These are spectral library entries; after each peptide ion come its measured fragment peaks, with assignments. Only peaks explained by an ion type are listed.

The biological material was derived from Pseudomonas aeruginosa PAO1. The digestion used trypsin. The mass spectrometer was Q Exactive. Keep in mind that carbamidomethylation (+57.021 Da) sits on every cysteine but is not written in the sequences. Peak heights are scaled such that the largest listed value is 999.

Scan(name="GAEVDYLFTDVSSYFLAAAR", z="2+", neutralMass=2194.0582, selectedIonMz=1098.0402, masses=[175.119, 201.087, 246.156, 251.102, 258.108, 277.154, 279.096, 300.156, 317.192, 329.182, 357.176, 378.165, 388.229, 392.182, 454.194, 472.202, 501.314, 607.271, 617.259, 635.266, 648.381, 720.355, 730.337, 748.351, 811.450, 895.417, 898.477, 985.508, 1084.576, 1199.605, 1300.652, 1429.711, 1447.720, 1560.803, 1723.872, 1838.894], heights=[95, 32, 65, 32, 227, 34, 68, 38, 99, 41, 65, 51, 110, 66, 56, 91, 66, 31, 31, 135, 99, 41, 36, 112, 91, 37, 137, 424, 290, 344, 701, 63, 999, 384, 148, 173], ion=["y(1)", "int(AE)", "y(2)", "int(SY)", "b(3)", "int(YL)", "int(DY)", "int(AEV)", "y(3)", "a(4)", "b(4)", "int(VDY)", "y(4)", "int(DYL)", "b(5)-H2O", "b(5)", "y(5)", "a(6)", "b(6)-H2O", "b(6)", "y(6)", "a(7)", "b(7)-H2O", "b(7)", "y(7)", "b(8)", "y(8)", "y(9)", "y(10)", "y(11)", "y(12)", "y(13)-H2O", "y(13)", "y(14)", "y(15)", "y(16)"])
Match probability: 99%

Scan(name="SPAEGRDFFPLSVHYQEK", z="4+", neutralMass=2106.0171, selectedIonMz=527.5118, masses=[147.112, 157.097, 185.092, 276.154, 280.164, 298.176, 352.669, 387.182, 505.753, 506.002, 550.790, 567.276, 617.972, 641.651, 641.984, 674.001, 704.332, 803.402, 873.410, 890.433, 1003.522, 1007.464, 1100.565], heights=[345, 927, 442, 108, 135, 92, 614, 114, 850, 704, 499, 988, 253, 374, 646, 109, 989, 356, 105, 999, 289, 127, 363], ion=["y(1)", "a(2)", "b(2)", "y(2)", "int(PLS-H2O)", "int(PLS)", "y(5)++", "y(3)-NH3", "y(17)++++", "y(17)++++ isotope", "y(9)++", "y(4)", "y(15)+++", "y(16)+++", "y(16)+++ isotope", "y(17)+++", "y(5)", "y(6)", "y(7)-NH3", "y(7)", "y(8)", "b(9)", "y(9)"])
Match probability: 99%